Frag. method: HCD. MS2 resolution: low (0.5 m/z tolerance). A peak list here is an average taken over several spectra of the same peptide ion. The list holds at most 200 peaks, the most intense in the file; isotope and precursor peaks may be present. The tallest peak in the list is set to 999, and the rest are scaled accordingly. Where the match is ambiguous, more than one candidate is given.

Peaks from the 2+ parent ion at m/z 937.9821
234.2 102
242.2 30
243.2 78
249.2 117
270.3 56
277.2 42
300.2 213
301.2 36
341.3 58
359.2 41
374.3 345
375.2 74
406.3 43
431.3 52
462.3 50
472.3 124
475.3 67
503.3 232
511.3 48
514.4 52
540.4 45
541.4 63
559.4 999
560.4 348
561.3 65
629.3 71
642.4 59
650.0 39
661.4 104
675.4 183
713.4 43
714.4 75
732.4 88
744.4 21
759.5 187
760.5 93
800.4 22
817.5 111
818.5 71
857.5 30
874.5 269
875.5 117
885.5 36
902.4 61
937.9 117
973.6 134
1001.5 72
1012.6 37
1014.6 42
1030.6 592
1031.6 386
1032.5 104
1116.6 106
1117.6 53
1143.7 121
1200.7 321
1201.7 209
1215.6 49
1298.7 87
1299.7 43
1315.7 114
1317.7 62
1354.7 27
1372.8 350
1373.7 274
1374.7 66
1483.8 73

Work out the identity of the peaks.
m/z 462.3: y4
m/z 559.4: y5 +P
m/z 759.5: y7 +VT
m/z 874.5: y8 +D
m/z 973.6: y9 +V
m/z 1030.6: y10 +G
m/z 1143.7: y11 +I
m/z 1200.7: y12 +G
m/z 1315.7: y13 +D
m/z 1372.8: y14 +G
m/z 374.3: b3 +PYI
m/z 503.3: b4 +E
m/z 675.4: b6 +GD
m/z 732.4: b7 +G
m/z 902.4: b9 +IG
m/z 1001.5: b10 +V
m/z 1116.6: b11 +D
m/z 1215.6: b12 +V
m/z 242.2: y2-H2O
m/z 541.4: y5-H2O
m/z 642.4: y6-H2O
m/z 857.5: y8-NH3
m/z 1012.6: y10-H2O
m/z 1354.7: y14-H2O
m/z 1483.8: y15-H2O
m/z 714.4: b7-H2O
m/z 885.5: b9-NH3
m/z 1298.7: b13-H2O
m/z 475.3: a4
m/z 817.5: a8
m/z 375.2: b3 isotope
m/z 760.5: y7 isotope
m/z 875.5: y8 isotope
m/z 1031.6: y10 isotope
m/z 1117.6: b11 isotope
m/z 1201.7: y12 isotope
m/z 1373.7: y14 isotope

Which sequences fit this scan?
PYIEGDGIGVDVTPAMLK
How sure: 99%

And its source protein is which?
Isocitrate dehydrogenase [NADP] (icd, P08200), residues 30 to 47.

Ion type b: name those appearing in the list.
b3, b4, b6, b7, b9, b10, b11 and b12.

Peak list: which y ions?
y4, y5, y7, y8, y9, y10, y11, y12, y13 and y14.